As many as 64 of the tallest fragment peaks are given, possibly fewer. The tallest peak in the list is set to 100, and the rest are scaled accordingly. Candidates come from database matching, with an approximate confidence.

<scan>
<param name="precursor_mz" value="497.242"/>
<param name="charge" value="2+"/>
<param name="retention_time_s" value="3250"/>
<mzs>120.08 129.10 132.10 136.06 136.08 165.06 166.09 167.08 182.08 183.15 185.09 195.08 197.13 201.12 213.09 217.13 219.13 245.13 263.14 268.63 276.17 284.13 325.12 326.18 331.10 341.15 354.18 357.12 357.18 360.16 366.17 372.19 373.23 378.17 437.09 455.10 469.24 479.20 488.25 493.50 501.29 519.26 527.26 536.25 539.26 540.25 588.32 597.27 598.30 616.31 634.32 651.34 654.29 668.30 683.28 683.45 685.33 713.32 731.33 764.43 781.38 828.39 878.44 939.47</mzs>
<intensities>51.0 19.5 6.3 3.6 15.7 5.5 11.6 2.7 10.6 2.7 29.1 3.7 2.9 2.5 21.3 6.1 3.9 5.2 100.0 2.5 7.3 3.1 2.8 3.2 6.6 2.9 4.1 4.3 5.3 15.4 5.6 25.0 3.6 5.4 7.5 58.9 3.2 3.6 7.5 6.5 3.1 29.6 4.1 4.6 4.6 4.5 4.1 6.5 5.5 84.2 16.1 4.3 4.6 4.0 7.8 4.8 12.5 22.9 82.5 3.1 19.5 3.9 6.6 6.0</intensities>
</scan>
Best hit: DPFKGADPF
Posterior probability: 0.99
Modifications: none
Calculated mass: 992.4603 Da
Bonds covered: 7 of 8
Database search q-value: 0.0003
Organism: Homo sapiens
Measured neutral mass: 992.469 Da
Assignments: 166.09 = y1; 185.09 = a2; 195.08 = b2-18; 213.09 = b2; 245.13 = y2-18; 263.14 = y2; 276.17 = FK internal; 284.13 = ADP internal; 360.16 = b3; 366.17 = b7^2; 372.19 = KGAD internal; 378.17 = y3; 488.25 = b4; 527.26 = b5-18; 588.32 = a6; 598.30 = b6-18; 616.31 = b6; 634.32 = y6; 713.32 = b7-18; 731.33 = b7; 781.38 = y7; 828.39 = b8; 878.44 = y8

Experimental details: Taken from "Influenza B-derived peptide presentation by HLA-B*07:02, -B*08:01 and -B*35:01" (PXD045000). The sample was obtained from Homo sapiens. Experimental condition: strain: C1R.B*35:01; material: B-lymphoblastoid cells; genotype: transfected with HLA-B*35:01; treatment: uninfected; extract: HLA class I peptides immunopurified with W6/32 antibody; fraction: pool 1. Protease treatment was omitted before the peptides were measured. The data come from Q Exactive.